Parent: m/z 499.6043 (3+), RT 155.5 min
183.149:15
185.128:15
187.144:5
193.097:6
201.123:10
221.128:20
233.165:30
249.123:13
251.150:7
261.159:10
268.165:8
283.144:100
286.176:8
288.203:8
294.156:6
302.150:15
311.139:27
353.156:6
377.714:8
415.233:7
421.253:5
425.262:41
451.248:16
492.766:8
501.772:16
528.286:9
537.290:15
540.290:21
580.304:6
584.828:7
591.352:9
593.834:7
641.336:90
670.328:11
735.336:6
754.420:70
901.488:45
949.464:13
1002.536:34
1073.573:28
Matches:
1) YFIATFITDHIR (confidence 99%)
Formula: C72H105N17O18
Mass error: +5.8 ppm
Matched intensity: 85%
Bond coverage: 9 of 11
Observed mass: 1495.791 Da
Identified fragments: int. IA at 185.128 | int. TF-CO at 221.128 | int. FI-CO at 233.165 | int. TF at 249.123 | int. HI at 251.150 | int. FI at 261.159 | int. IAT-H2O at 268.165 | a2+ at 283.144 | int. IAT at 286.176 | y2+ at 288.203 | b2+ at 311.139 | y6++ at 377.714 | y3+ at 425.262 | y7++ at 451.248 | y8-H2O++ at 492.766 | y8++ at 501.772 | y9-H2O++ at 528.286 | y9++ at 537.290 | y4+ at 540.290 | y10-H2O++ at 584.828 | y10++ at 593.834 | y5+ at 641.336 | y6+ at 754.420 | y7+ at 901.488 | y8+ at 1002.536 | y9+ at 1073.573

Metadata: Organism(s): Homo sapiens. Conditions of this sample: material: cell lysate tryptic digest; method: 1D RP UHPLC-MS/MS, 240 min gradient. Peptide fragmentation: HCD.